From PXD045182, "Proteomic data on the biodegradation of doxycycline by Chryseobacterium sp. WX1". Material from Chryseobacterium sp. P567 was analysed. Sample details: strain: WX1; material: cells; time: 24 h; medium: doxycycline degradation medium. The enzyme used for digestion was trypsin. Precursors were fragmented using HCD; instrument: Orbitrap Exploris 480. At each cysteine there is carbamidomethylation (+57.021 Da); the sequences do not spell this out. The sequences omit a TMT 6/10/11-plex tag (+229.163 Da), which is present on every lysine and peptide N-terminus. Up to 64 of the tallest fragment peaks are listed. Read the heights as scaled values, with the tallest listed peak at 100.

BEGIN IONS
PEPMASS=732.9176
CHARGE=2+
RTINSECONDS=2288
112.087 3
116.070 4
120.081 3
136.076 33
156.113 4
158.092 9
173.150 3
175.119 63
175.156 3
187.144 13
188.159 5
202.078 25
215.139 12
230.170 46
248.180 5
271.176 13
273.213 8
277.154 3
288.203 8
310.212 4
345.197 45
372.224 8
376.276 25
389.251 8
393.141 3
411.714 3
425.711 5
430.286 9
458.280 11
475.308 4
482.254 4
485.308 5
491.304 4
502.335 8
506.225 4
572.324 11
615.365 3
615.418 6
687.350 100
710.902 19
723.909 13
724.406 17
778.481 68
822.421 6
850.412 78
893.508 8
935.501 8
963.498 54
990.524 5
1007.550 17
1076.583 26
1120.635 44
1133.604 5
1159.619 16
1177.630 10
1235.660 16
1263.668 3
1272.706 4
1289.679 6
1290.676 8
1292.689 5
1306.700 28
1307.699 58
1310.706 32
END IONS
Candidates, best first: unknown